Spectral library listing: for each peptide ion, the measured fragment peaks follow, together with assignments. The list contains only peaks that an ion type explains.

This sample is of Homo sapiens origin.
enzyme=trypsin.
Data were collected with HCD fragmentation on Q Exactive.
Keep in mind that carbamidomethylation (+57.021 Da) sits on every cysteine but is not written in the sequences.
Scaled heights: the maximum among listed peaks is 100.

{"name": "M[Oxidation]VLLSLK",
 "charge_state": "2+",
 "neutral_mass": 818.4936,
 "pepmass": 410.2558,
 "ms2": [[129.10, 28, "y1-18"], [130.09, 26, "y1-17"], [147.11, 43, "y1"], [219.12, 64, "a2"], [247.11, 13, "b2"], [260.20, 25, "y2"], [296.20, 16, "b3-64"], [360.20, 21, "b3"], [378.26, 100, "precursor-64^2+"], [473.28, 19, "b4"], [496.31, 27, "b5-64"], [573.40, 51, "y5"], [609.40, 7, "b6-64"], [672.47, 11, "y6"]]}
Reliability: 99%

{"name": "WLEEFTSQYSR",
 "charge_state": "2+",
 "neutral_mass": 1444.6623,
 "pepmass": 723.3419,
 "ms2": [[120.08, 26, "immonium F"], [136.08, 20, "immonium Y"], [159.09, 41, "immonium W"], [175.12, 17, "y1"], [272.18, 89, "a2"], [300.17, 26, "b2"], [425.21, 12, "y3"], [640.30, 13, "y5"], [741.35, 35, "y6"], [888.42, 38, "y7"], [1017.46, 34, "y8"], [1128.49, 16, "y9-18"], [1146.51, 100, "y9"], [1259.58, 20, "y10"]]}
Reliability: 99%

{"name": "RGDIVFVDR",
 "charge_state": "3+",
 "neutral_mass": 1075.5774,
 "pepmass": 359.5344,
 "ms2": [[112.09, 2, "immonium R-17"], [120.08, 48, "immonium F"], [157.11, 2, "y1-18"], [158.09, 4, "y1-17"], [175.12, 39, "y1"], [219.15, 15, "internal VF-28"], [247.14, 4, "internal VF"], [268.64, 3, "y4^2+"], [273.12, 10, "y2-17"], [290.15, 16, "y2"], [312.13, 3, "b3-17"], [329.16, 100, "b3"], [372.19, 3, "y3-17"], [389.21, 29, "y3"], [414.25, 5, "a4"], [442.24, 68, "b4"], [513.32, 10, "a5"], [519.25, 4, "y4-17"], [536.28, 59, "y4"], [541.31, 16, "b5"], [635.35, 2, "y5"]]}
Reliability: 99%

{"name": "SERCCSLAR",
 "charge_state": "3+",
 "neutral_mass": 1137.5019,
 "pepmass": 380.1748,
 "ms2": [[133.04, 31, "immonium C(cam)"], [158.09, 15, "y1-17"], [173.13, 14, "internal SL-28"], [175.12, 82, "y1"], [189.09, 29, "a2"], [201.12, 27, "internal SL"], [217.08, 12, "b2"], [229.13, 15, "y2-17"], [246.16, 90, "y2"], [359.24, 68, "y3"], [373.18, 17, "b3"], [446.27, 100, "y4"], [453.21, 16, "y7-17^2+"], [461.72, 62, "y7^2+"], [517.24, 19, "y8-18^2+"], [526.24, 45, "y8^2+"], [533.21, 15, "b4"], [606.30, 15, "y5"]]}
Reliability: 99%

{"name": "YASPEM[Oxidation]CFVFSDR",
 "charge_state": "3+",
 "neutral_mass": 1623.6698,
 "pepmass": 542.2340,
 "ms2": [[120.08, 93, "immonium F"], [133.04, 15, "immonium C(cam)"], [136.08, 45, "immonium Y"], [175.12, 36, "y1"], [185.09, 6, "internal SP"], [207.11, 28, "a2"], [227.10, 8, "internal PE"], [235.11, 25, "b2"], [262.63, 6, "y4^2+"], [273.12, 7, "y2-17"], [277.08, 4, "internal EM[Oxidation]"], [314.14, 5, "internal SPE"], [322.14, 7, "b3"], [374.14, 17, "internal PEM[Oxidation]"], [377.18, 28, "y3"], [524.25, 100, "y4"], [534.17, 5, "internal PEM[Oxidation]C"], [548.24, 7, "b5"], [623.32, 61, "y5"], [652.28, 7, "y10^2+"], [770.38, 18, "y6"], [837.30, 6, "b7-18"], [855.30, 12, "b7"], [930.42, 10, "y7"]]}
Reliability: 99%